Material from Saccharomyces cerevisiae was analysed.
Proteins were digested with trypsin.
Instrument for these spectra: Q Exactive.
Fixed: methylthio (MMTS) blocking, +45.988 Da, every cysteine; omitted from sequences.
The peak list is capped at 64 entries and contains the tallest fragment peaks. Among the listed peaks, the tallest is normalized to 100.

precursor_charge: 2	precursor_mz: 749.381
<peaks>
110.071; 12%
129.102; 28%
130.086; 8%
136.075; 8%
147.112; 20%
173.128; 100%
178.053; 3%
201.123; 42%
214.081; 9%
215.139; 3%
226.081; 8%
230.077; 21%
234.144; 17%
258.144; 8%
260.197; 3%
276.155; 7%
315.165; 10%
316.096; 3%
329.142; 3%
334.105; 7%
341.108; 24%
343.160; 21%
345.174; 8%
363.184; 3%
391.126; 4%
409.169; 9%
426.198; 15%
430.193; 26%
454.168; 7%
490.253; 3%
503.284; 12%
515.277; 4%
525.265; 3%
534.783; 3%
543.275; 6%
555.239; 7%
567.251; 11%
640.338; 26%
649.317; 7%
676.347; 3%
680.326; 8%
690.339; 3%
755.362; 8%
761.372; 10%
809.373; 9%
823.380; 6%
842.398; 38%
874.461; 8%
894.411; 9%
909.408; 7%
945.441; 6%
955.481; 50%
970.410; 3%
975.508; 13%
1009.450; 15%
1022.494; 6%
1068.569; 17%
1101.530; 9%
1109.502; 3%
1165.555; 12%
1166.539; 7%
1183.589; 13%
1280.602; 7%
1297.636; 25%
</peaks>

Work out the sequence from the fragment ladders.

Converting the precursor at m/z 749.381 (2+) to neutral mass gives 1496.747 Da.

y series, C-terminal residue first, counted from water plus a proton (19.018):
y1 147.112: +128.094 = K
y2 276.155: +129.043 = E
y4 503.284: +227.129 = tentatively A + R, or L/I + N, or Q + V, order unknown
y5 640.338: +137.054 = H
y6 755.362: +115.024 = D
y7 842.398: +87.036 = S
y8 955.481: +113.083 = L/I
y9 1068.569: +113.088 = L/I
y10 1183.589: +115.020 = D
y11 1297.636: +114.047 = N
End of the y ladder to MH+: 200.12 = tentatively L/I + S, or T + V, order unknown

b series | from N-terminus | start H+ (1.007):
b2 201.123: +200.116 = tentatively L/I + S, or T + V, order unknown
b3 315.165: +114.042 = N
b4 430.193: +115.028 = D
b5 543.275: +113.082 = L/I

Together the steps give [200.116 Da]NDLLSDH[227.129 Da]EK, with each open stretch written as its mass. L = Leu or Ile.

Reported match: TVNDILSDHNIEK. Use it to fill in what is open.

200.116 = TV (calculated 200.116)
227.129 = NI (calculated 227.127)
Its calculated mass is 1496.747 Da, and the precursor gives 1496.747.

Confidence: 0.99
Peak labels: immonium H at 110.07, y1-H2O at 129.10, y1-NH3 at 130.09, y1 at 147.11, a2 at 173.13, b2 at 201.12, int(ND) at 230.08, y2-H2O at 258.14, y2 at 276.16, b3 at 315.17, int(VND) at 329.14, int(NDI) at 343.16, b4 at 430.19, int(SDHN) at 454.17, y4 at 503.28, a5 at 515.28, b5-H2O at 525.27, y9^2 at 534.78, b5 at 543.28, y5 at 640.34, y11^2 at 649.32, y12-NH3^2 at 690.34, y6 at 755.36, y7 at 842.40, y8 at 955.48, y9 at 1068.57, y10 at 1183.59, y11-NH3 at 1280.60, y11 at 1297.64